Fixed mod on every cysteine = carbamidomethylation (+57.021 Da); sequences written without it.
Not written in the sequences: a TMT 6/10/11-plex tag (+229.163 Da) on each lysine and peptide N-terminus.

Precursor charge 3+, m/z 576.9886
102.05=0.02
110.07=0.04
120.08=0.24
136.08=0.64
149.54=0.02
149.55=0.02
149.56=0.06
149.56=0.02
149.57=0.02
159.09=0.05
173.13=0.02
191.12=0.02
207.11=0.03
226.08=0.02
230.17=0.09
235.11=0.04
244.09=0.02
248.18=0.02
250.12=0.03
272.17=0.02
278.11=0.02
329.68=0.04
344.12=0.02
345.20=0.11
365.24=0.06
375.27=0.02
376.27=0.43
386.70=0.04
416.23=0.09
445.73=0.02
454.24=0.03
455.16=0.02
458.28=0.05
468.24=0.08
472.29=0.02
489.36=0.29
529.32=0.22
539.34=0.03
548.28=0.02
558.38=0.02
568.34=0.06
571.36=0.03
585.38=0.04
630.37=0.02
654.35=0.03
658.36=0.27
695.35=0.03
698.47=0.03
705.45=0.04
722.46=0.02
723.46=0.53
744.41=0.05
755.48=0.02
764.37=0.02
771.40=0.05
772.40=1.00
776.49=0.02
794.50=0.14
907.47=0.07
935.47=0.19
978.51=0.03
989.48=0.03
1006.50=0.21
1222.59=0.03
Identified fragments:
y1: 376.27
y2: 489.36
y4: 723.46
y5: 794.50
b1: 345.20
b2: 416.23
b3: 529.32
b4: 658.36
b5: 772.40
b6: 935.47
b7: 1006.50
y3-H2O: 558.38
y4-H2O: 705.45
y5-H2O: 776.49
b7-NH3: 989.48
b9-H2O: 1222.59
a4: 630.37
a5: 744.41
a6: 907.47
a7: 978.51
int(YA-CO): 207.11
int(EN-H2O): 226.08
int(YA): 235.11
int(EN): 244.09
int(NY-CO): 250.12
int(NY): 278.11
E immonium: 102.05
F immonium: 120.08
Y immonium: 136.08
cleaved tag: 230.17
First choice: N[Deamidated]ALENYAFSLK (0.99)
Chemical formula: C74[13C]8H127N15[15N]2O23 | Precursor error: -3.5 ppm | Explained intensity: 82% | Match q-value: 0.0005 | Species: Chaetomium thermophilum | Stretches of unproven order: F8-S9

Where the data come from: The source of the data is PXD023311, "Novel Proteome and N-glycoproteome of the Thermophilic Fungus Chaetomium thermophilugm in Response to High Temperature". Species: Thermochaetoides thermophila. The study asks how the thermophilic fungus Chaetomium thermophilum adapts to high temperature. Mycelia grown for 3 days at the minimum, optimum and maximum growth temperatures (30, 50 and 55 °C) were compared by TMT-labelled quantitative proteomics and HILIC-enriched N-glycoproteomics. Sample details: strain: CGMCC 3.17990; material: mycelium; medium: CCM medium; time: 3 days growth; temperature: 30, 50 and 55 °C mixed in one TMT set; fraction: 4. Proteins were subjected to digestion with trypsin. Instrument: Q Exactive Plus (fragmentation by HCD).